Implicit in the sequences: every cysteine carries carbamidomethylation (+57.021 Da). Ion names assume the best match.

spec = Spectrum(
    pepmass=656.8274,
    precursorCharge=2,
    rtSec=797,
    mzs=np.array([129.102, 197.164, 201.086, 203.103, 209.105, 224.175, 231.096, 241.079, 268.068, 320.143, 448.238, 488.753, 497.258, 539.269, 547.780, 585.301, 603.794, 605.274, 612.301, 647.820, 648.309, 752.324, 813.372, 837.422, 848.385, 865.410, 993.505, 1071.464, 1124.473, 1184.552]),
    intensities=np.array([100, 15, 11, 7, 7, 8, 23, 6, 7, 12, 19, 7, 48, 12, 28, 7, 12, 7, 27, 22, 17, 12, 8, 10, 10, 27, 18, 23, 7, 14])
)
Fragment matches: 320.143 = y3 +TEA; 448.238 = y4 +K; 585.301 = y5 +H; 813.372 = y7 +NN; 1071.464 = y9 +EE; 1184.552 = y10 +L; 865.410 = b7; 993.505 = b8 +K; 497.258 = b8²⁺; 547.780 = b9²⁺ +T; 612.301 = b10²⁺ +E; 201.086 = y2-H2O; 224.175 = b2-H2O; 848.385 = b7-NH3; 539.269 = b9-NH3²⁺; 603.794 = b10-NH3²⁺; 837.422 = a7; 647.820 = precursor-H2O²⁺; 648.309 = precursor-NH3²⁺; 203.103 = int TE-CO; 231.096 = int TE
Proposed peptides:
  KLEENNHKTEA (99%)
Modified residues: none | Monoisotopic mass: 1311.6419 Da | Explained intensity: 68% | Bonds covered: 8 of 10 | Protein's organism: Mus musculus

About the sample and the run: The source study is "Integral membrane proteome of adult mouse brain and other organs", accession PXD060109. Sampled organism(s): Mus musculus. Recorded for this sample: genotype: wild type; material: lung; extract: integral membrane fraction (carbonate-extracted); time: adult. The proteins were cleaved with trypsin.